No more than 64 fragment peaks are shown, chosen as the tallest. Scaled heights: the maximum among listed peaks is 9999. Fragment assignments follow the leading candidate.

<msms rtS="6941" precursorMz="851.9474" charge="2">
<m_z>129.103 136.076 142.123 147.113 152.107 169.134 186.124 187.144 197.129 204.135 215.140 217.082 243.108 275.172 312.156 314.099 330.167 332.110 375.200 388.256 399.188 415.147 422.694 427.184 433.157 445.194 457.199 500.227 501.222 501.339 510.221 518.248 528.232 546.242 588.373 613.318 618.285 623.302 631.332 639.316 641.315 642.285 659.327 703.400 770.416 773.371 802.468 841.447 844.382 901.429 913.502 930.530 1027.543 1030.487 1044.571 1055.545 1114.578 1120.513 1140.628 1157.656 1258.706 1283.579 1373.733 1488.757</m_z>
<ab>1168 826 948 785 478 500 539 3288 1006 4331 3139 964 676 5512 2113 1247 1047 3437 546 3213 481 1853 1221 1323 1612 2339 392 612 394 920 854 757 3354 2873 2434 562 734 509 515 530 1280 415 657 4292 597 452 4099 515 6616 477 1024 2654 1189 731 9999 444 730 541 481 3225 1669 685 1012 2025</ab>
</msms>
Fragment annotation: {"147.113": "y1 +K", "204.135": "y2 +G", "275.172": "y3 +A", "388.256": "y4 +L", "501.339": "y5 +L", "588.373": "y6 +S", "703.400": "y7 +D", "802.468": "y8 +V", "930.530": "y9 +Q", "1044.571": "y10 +N", "1157.656": "y11 +I", "1258.706": "y12 +T", "1373.733": "y13 +D", "1488.757": "y14 +D", "215.140": "b2 +LT", "330.167": "b3 +D", "445.194": "b4 +D", "546.242": "b5 +T", "659.327": "b6 +I", "773.371": "b7 +N", "901.429": "b8 +Q", "129.103": "y1-18", "186.124": "y2-18", "913.502": "y9-17", "1027.543": "y10-17", "1140.628": "y11-17", "197.129": "b2-18", "312.156": "b3-18", "427.184": "b4-18", "528.232": "b5-18", "641.315": "b6-18", "187.144": "a2", "518.248": "a5", "631.332": "a6", "217.082": "int. TD", "243.108": "int. NQ", "314.099": "int. TDD-18", "332.110": "int. TDD", "433.157": "int. TDDT"}
Shortlist:
1) LTDDTINQVDSLLAGK [very strong]
Modified residues: none | Elemental formula: C72H123N19O28 | Calculated mass: 1701.8785 Da | Bonds covered: 14 of 15 | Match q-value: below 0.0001
Probably mixed in: EKFGDELETAYLESVPEGADAER [z=3] - y3 375.200, y6 618.285, y8 844.382, y10 1030.487, b10 1120.513, b11 1283.579

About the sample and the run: Enzymatic digestion was performed using trypsin. The instrument was Q Exactive.